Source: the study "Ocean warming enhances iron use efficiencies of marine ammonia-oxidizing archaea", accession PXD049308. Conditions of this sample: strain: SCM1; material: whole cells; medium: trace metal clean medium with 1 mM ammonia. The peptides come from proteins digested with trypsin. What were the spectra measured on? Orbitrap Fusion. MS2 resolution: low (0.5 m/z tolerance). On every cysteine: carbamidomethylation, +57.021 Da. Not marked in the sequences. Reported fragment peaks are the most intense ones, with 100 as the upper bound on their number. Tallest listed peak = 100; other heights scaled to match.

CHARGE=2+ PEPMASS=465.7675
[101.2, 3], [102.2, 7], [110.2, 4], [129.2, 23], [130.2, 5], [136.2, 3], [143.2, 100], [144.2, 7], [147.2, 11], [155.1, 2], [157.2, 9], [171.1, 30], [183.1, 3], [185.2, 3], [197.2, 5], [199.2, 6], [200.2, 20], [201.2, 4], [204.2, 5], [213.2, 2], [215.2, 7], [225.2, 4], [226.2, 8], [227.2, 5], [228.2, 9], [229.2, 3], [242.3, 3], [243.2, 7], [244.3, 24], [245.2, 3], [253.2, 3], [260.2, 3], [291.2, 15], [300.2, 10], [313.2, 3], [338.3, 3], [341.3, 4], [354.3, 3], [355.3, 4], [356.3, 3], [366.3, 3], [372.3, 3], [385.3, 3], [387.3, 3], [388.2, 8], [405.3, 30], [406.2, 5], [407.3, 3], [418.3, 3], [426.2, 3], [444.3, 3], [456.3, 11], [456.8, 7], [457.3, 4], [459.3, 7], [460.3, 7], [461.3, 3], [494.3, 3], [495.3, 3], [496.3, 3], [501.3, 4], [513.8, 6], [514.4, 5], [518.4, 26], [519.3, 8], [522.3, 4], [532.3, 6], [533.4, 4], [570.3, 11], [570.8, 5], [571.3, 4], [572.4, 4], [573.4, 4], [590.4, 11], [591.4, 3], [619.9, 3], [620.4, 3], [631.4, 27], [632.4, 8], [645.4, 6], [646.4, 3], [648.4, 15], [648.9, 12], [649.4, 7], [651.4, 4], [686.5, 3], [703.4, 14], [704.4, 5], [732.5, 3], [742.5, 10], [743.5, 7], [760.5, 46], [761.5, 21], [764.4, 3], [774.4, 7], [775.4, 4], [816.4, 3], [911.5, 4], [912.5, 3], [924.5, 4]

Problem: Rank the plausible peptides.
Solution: GIELINSGK
Confidence: 0.99

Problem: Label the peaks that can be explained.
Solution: 143.2 a(2), 760.5 y(7), 405.3 y(4), 171.1 b(2), 631.4 y(6), 518.4 y(5), 129.2 y(1)-H2O, 761.5 y(7) M+1, 291.2 y(3), 147.2 y(1), 300.2 b(3), 742.5 y(7)-H2O, 632.4 y(6) M+1, 388.2 y(4)-NH3, 519.3 y(5) M+1, 204.2 y(2), 406.2 y(4) M+1, 501.3 y(5)-NH3, 387.3 y(4)-H2O

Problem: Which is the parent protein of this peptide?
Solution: Glutamate--tRNA ligase (gltX, A9A423), residues 183 to 191.

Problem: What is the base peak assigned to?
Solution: m/z 143.2 represents a(2), namely the first 2 residues (GI), charge 1+, minus CO.